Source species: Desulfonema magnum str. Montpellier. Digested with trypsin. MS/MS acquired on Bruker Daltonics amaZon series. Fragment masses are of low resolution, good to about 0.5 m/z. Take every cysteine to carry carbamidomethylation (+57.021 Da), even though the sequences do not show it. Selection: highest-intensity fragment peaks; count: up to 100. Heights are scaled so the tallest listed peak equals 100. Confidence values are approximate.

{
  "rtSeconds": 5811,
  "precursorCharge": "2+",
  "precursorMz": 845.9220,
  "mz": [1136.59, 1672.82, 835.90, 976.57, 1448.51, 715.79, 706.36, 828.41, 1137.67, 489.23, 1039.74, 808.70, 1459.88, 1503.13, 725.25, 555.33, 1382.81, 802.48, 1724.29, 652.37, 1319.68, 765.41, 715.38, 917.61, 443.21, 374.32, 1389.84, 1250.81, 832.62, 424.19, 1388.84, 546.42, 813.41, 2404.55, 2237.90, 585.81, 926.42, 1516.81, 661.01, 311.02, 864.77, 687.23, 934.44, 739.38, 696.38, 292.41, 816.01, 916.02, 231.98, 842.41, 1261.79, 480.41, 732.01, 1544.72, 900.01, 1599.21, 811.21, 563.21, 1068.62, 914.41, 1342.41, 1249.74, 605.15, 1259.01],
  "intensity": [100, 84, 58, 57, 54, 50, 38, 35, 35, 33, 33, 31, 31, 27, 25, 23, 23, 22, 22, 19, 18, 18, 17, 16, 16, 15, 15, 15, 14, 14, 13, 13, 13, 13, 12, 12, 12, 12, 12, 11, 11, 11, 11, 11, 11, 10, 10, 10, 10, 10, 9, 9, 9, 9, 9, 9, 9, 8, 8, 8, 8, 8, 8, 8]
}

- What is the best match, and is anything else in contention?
  LEQAICNPLYDAAGR
How sure: 0.99

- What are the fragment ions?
  y4 (374.32); y5 (489.23); y6 (652.37); y7 (765.41); y9 (976.57); y10 (1136.59); y11 (1249.74); y12^2 (661.01); y13^2 (725.25); b5 (555.33); b6 (715.38); b8 (926.42); b9 (1039.74); b12 (1388.84); b13 (1459.88); b14 (1516.81); b4-H2O (424.19); y10+i (1137.67)